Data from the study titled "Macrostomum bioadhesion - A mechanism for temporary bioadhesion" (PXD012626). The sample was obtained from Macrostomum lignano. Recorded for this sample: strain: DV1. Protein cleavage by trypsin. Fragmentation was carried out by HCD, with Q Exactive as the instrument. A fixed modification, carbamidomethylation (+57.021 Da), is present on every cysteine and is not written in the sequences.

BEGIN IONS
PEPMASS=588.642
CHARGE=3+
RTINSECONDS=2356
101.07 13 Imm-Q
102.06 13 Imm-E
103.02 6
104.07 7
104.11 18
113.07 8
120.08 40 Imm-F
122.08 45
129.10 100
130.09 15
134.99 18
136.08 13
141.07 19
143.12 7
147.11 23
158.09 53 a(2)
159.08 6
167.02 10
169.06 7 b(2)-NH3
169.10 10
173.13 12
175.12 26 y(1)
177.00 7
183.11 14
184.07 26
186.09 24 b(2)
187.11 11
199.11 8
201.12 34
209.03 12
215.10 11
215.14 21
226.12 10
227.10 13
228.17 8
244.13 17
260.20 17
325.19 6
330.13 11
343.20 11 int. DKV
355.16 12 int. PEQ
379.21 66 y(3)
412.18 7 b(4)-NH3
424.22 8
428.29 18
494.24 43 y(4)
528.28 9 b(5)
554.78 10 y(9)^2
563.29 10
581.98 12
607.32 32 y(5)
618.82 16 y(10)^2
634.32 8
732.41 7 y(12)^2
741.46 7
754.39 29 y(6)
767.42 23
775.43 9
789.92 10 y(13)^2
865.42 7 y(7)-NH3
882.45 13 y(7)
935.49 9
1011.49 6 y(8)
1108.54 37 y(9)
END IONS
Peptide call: NADKVKPEQFIDGFR
Posterior probability: 99%
Competing matches: -
PTMs: none
Chemical formula: C79H122N22O24
Calculated mass: 1762.9002 Da
Matched intensity: 43%